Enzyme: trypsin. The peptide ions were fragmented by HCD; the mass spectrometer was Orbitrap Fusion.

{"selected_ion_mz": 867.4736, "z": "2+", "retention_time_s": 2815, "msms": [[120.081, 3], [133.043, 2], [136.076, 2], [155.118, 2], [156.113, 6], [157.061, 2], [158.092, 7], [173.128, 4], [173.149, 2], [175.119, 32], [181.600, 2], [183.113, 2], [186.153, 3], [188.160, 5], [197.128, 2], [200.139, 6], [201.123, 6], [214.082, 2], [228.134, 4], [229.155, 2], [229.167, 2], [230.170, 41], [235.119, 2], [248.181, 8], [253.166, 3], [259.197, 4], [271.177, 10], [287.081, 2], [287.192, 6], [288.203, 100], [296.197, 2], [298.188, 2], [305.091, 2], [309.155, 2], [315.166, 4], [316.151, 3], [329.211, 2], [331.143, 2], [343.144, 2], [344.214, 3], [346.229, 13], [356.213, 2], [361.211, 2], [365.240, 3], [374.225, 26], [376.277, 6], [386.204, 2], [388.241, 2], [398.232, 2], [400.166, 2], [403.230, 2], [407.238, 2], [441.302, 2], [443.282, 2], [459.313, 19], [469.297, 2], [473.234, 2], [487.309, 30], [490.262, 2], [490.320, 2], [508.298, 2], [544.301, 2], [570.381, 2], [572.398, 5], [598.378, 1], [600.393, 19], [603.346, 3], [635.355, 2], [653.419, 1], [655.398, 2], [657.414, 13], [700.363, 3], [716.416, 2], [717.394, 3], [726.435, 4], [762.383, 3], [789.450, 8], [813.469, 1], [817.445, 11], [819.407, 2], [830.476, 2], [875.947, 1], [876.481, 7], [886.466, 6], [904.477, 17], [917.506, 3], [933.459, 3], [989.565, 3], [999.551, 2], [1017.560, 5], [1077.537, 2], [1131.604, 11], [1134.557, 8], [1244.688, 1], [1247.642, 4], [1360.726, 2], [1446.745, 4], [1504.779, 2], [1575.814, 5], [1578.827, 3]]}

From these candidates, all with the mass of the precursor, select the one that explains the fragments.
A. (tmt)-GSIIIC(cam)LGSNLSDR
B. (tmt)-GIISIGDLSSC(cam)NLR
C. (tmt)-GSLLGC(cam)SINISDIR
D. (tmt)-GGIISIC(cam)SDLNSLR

C: (tmt)-GSLLGC(cam)SINISDIR.

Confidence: confident, 99%
Marked peaks:
* 133.043 = C(cam) immonium
* 158.092 = y1-NH3
* 173.128 = internal SL-CO
* 175.119 = y1
* 183.113 = internal SL-H2O
* 200.139 = internal IN-CO
* 201.123 = internal SL
* 228.134 = internal IN
* 230.170 = tag ion
* 259.197 = a1
* 271.177 = y2-NH3
* 287.081 = internal GC(cam)S-H2O
* 287.192 = b1
* 288.203 = y2
* 305.091 = internal GC(cam)S
* 315.166 = internal SIN
* 316.151 = internal ISD
* 331.143 = internal LGC(cam)
* 346.229 = a2
* 356.213 = b2-H2O
* 374.225 = b2
* 386.204 = y3-NH3
* 403.230 = y3
* 459.313 = a3
* 469.297 = b3-H2O
* 473.234 = y4-NH3
* 487.309 = b3
* 490.262 = y4
* 572.398 = a4
* 600.393 = b4
* 603.346 = y5
* 657.414 = b5
* 700.363 = y6-NH3
* 717.394 = y6
* 789.450 = a6
* 817.445 = b6
* 830.476 = y7
* 876.481 = a7
* 886.466 = b7-H2O
* 904.477 = b7
* 917.506 = y8
* 989.565 = a8
* 999.551 = b8-H2O
* 1017.560 = b8
* 1077.537 = y9
* 1131.604 = b9
* 1134.557 = y10
* 1244.688 = b10
* 1247.642 = y11
* 1360.726 = y12
* 1446.745 = b12